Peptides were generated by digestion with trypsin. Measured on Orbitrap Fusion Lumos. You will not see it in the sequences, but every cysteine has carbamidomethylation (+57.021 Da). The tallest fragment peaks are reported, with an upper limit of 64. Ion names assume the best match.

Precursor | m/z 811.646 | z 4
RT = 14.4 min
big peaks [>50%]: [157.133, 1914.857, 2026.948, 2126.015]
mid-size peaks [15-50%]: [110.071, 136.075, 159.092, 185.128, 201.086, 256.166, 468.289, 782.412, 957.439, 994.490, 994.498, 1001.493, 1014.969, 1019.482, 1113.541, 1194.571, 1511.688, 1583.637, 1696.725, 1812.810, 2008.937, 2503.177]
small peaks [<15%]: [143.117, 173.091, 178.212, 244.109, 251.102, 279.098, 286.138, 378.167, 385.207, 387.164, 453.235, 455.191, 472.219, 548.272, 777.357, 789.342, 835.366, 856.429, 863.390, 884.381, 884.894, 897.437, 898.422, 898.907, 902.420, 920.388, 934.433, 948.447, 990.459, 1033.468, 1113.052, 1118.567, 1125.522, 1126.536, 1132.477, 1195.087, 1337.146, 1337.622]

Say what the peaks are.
{"y4": 468.289, "y8": 782.412, "y9": 897.437, "y10": 994.498, "y11": 1125.522, "y14": 1511.688, "y16²⁺": 863.390, "y17": 1812.810, "y18²⁺": 957.439, "y19": 2026.948, "y20": 2126.015, "y21²⁺": 1113.052, "y22²⁺": 1194.571, "y23": 2503.177, "y25²⁺": 1337.146, "b2": 185.128, "b3": 256.166, "b4": 385.207, "b8": 856.429, "b9": 1019.482, "b10": 1118.567, "y18-H2O²⁺": 948.447, "y19-H2O": 2008.937, "a2": 157.133, "internal AE-CO": 173.091, "internal AE": 201.086, "internal WG": 244.109, "internal DY-CO": 251.102, "internal DY": 279.098, "internal GLD": 286.138, "internal DYV": 378.167, "internal AEW": 387.164, "internal WGLD": 472.219, "immonium H": 110.071, "immonium Y": 136.075, "immonium W": 159.092}

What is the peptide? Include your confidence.
* AIAEWGLDYVVLTSVDRDDMPDGGAEHIAK, 0.99

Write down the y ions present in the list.
y4, y8, y9, y10, y11, y14, y16, y17, y18, y19, y20, y21, y22, y23 and y25.